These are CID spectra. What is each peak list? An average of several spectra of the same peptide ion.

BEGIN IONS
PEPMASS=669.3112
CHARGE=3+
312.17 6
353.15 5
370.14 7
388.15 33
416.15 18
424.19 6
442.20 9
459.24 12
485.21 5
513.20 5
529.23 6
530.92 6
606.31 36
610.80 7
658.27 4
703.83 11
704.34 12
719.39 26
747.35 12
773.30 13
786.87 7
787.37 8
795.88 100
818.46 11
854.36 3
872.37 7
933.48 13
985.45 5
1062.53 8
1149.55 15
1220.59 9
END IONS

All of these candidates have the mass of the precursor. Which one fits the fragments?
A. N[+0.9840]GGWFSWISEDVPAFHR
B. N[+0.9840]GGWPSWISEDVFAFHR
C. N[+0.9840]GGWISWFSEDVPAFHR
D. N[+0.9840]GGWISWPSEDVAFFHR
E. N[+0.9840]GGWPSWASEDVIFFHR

Pick E, N[+0.9840]GGWPSWASEDVIFFHR. The matched b and y ions number 4 for A, 9 for B, 5 for C, 6 for D and 15 for E.

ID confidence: 99%
Ions assigned: 312.17 [y2]; 388.15 [a4]; 416.15 [b4]; 442.20 [int. PSWA]; 459.24 [y3]; 485.21 [a5]; 513.20 [b5]; 529.23 [int. PSWAS]; 606.31 [y4]; 610.80 [y10^2+]; 658.27 [int. PSWASE]; 703.83 [y11^2+]; 704.34 [y11^2+ isotope]; 719.39 [y5]; 747.35 [y12^2+]; 786.87 [y13-H2O^2+]; 787.37 [y13-H2O^2+ isotope]; 795.88 [y13^2+]; 818.46 [y6]; 933.48 [y7]; 1062.53 [y8]; 1149.55 [y9]; 1220.59 [y10]